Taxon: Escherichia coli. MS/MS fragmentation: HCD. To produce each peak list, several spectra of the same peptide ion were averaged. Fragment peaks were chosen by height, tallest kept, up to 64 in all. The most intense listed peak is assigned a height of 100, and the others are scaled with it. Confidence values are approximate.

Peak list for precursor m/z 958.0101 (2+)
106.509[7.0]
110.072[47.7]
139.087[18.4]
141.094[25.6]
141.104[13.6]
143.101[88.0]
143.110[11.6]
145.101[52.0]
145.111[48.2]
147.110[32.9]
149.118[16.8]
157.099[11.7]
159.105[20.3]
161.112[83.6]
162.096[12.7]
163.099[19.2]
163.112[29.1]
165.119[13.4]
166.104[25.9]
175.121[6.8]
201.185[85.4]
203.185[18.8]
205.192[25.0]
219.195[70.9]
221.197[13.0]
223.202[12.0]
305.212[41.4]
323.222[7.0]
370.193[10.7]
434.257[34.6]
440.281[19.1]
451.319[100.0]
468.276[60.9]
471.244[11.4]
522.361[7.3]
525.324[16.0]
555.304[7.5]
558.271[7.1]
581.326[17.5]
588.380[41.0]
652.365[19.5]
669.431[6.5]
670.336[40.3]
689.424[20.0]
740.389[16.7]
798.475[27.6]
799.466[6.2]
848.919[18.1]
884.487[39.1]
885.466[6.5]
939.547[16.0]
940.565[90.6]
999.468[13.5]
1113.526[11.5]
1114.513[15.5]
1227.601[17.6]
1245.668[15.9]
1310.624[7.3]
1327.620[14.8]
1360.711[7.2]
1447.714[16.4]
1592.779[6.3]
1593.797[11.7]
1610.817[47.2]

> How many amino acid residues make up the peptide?
12 amino acid residues.

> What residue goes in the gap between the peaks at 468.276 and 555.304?
A difference of 87.028 is observed; it matches serine (S), residue mass 87.032.

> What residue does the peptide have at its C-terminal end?
Lysine, i.e. K.

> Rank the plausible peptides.
[iTRAQ8plex]-YSDGSANNLTHK[iTRAQ8plex], very strong

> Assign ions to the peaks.
H immonium (110.072); cleaved tag (305.212); a1 (440.281); y1 (451.319); b1 (468.276); b2 (555.304); y2 (588.380); b3 (670.336); y3 (689.424); b7 (999.468); b8 (1113.526); b8 13C (1114.513); y9 (1245.668); b10-NH3 (1310.624); b10 (1327.620); y10 (1360.711); y11 (1447.714)

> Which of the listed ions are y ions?
y1, y2, y3, y9, y10 and y11.

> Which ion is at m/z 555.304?
The signal at m/z 555.304 corresponds to b2, namely the first 2 residues (YS), charge 1+.